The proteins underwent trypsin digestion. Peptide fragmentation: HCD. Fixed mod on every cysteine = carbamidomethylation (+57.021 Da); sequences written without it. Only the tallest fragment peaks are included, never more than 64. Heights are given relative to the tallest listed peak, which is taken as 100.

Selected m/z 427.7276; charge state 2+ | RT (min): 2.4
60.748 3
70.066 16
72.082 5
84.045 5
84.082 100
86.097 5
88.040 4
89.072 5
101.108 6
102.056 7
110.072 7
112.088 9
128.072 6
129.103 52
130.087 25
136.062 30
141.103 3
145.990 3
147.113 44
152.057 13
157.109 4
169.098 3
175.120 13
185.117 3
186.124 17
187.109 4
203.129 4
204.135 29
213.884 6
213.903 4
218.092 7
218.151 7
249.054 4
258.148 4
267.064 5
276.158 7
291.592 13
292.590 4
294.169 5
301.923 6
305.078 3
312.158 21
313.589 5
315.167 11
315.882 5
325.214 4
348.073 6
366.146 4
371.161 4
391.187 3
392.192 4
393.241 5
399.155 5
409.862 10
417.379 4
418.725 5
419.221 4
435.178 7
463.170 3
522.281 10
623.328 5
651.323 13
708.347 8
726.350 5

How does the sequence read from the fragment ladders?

For precursor m/z 427.7276 and charge 2+: neutral mass 853.441 Da.

b ladder, read from the N-terminal end, beginning with a proton (1.007):
b2 294.169: +293.162 = a gap that could be H + R
b3 393.241: +99.072 = V
b4 522.281: +129.040 = E
b5 651.323: +129.042 = E
b6 708.347: +57.024 = G
End of the b ladder to MH+ - H2O: 128.09 = K

These steps get as far as (293.162 Da)VEEGK, leaving the gaps open.

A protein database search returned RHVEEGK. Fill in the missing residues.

Gap 293.162 -> RH (293.160)
Peptide mass: 853.441 Da (calculated).

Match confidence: very strong, 99%
Ions assigned:
- imm V, 72.082
- imm E-H2O, 84.045
- imm K-NH3, 84.082
- imm K, 101.108
- imm E, 102.056
- imm H, 110.072
- imm R-NH3, 112.088
- y1-H2O, 129.103
- y1-NH3, 130.087
- y1, 147.113
- y2-H2O, 186.124
- y2-NH3, 187.109
- y2, 204.135
- b2-H2O, 276.158
- b2, 294.169
- y3-H2O, 315.167
- b3, 393.241
- precursor-H2O(2+), 418.725
- precursor-NH3(2+), 419.221
- b4, 522.281
- a5, 623.328
- b5, 651.323
- b6, 708.347